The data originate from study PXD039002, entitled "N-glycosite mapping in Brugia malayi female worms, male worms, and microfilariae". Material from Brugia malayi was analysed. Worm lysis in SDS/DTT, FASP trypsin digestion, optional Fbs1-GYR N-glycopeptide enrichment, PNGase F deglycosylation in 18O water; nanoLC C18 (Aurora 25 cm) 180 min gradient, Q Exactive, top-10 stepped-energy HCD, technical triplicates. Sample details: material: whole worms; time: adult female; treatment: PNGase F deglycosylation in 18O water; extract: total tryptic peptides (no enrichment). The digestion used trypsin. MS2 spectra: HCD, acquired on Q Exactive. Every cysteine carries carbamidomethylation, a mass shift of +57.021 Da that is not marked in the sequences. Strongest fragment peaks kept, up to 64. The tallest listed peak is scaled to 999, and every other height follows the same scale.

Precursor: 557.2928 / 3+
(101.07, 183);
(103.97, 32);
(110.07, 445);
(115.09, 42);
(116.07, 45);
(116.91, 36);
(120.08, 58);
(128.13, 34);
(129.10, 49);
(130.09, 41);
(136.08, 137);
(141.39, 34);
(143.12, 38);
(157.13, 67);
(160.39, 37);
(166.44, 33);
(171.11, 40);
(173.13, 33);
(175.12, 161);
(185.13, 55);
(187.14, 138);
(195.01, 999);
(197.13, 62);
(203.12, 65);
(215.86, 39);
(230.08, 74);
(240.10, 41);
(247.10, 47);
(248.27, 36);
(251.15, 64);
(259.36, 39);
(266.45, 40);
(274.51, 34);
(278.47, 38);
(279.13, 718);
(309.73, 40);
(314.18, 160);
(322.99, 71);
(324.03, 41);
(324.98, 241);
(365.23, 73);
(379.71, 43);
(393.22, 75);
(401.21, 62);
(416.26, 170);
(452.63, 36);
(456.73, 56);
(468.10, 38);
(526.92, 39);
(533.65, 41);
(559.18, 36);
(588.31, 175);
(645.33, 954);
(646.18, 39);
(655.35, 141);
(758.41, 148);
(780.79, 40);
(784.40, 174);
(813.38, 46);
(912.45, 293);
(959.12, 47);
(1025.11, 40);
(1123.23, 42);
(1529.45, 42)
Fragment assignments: imm(Q) at 101.07; imm(H) at 110.07; a2 at 115.09; imm(Y) at 136.08; internal IG-28 at 143.12; internal AL-28 at 157.13; internal IG at 171.11; y1 at 175.12; internal AL at 185.13; internal GGD at 230.08; internal LH at 251.15; a4 at 365.23; y7(2+) at 379.71; b4 at 393.22; y3 at 416.26; b8(2+) at 456.73; y5 at 588.31; y6 at 645.33; b6 at 655.35; y7 at 758.41; b7 at 784.40; b8 at 912.45
First choice: AALHYVEQIGGDQIR 99%
Mods: none | Calculated mass: 1668.8584 Da | Share of listed intensity explained: 49% | Bonds covered: 8 of 14 | Protein match: Bm7929 (Bm7929, A0A4E9EUC1) | Residues the ladder does not order: A1-H4, Y5-V6, G11-D12, Q13-I14